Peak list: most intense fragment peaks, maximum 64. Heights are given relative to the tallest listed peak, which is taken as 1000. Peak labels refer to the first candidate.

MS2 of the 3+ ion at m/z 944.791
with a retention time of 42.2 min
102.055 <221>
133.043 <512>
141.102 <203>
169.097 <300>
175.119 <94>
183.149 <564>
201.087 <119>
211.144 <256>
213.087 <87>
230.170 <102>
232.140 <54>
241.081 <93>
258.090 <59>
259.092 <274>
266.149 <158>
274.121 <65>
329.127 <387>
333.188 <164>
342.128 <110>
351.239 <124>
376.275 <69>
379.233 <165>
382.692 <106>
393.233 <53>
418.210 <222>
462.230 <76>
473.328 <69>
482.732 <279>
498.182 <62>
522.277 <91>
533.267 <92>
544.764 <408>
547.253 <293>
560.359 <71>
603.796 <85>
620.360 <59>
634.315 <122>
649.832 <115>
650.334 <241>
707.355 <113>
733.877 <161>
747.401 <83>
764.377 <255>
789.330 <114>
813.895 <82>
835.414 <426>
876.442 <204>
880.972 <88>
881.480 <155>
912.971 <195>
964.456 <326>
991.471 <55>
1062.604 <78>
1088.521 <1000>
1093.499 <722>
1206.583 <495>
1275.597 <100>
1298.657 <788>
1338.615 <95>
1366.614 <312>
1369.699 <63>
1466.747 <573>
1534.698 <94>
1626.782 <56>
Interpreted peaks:
175.12	y1
232.14	y2
333.19	y3
462.23	y4
533.27	y5
634.32	y6
747.40	y7
876.44	y8
991.47	y9
1088.52	y10
544.76	y10(2+)
1298.66	y12
649.83	y12(2+)
1369.70	y13
1466.75	y14
733.88	y14(2+)
1626.78	y15
813.90	y15(2+)
393.23	b1
522.28	b2
650.33	b3
707.36	b4
764.38	b5
835.41	b6
964.46	b7
1093.50	b8
1206.58	b9
1366.61	b10
1534.70	b12
1338.62	a10
141.10	int. PA-28
169.10	int. PA
183.15	int. PI-28
201.09	int. AE
211.14	int. PI
213.09	int. PD
241.08	int. EE-18
258.09	int. C[Carbamidomethyl]P
259.09	int. EE
266.15	int. PAP
274.12	int. LC[Carbamidomethyl]
329.13	int. C[Carbamidomethyl]PA
342.13	int. PDE
379.23	int. PAPI
102.06	immonium E
133.04	immonium C(cam)
230.17	intact tag
Candidate sequences:
1) [TMT6plex]-YEQGGAEELC[Carbamidomethyl]PAPIPDELTAETGR (0.99)
Modified residues: a TMT 6/10/11-plex tag on the N-terminus and carbamidomethylation on C10 | Share of listed intensity explained: 84% | Backbone bonds with an ion: 22 of 23 | From protein: D-alanine--D-alanine ligase (ddl, A0A6P1ZBZ4) | Position in protein: 208-231 | Precursor neutral mass: 2831.351 Da | Residues whose order the peaks leave open: P13-I14

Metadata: The sample was taken from Oceanidesulfovibrio marinus. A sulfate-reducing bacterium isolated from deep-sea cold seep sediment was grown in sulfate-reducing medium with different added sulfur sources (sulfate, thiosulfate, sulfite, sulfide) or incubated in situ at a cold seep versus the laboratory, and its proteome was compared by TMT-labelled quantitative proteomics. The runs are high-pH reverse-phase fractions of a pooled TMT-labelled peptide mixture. Sample details: run type: fraction series; strain: CS1; material: cells. The peptides come from proteins digested with trypsin. Run on Q Exactive Plus, fragmented with HCD.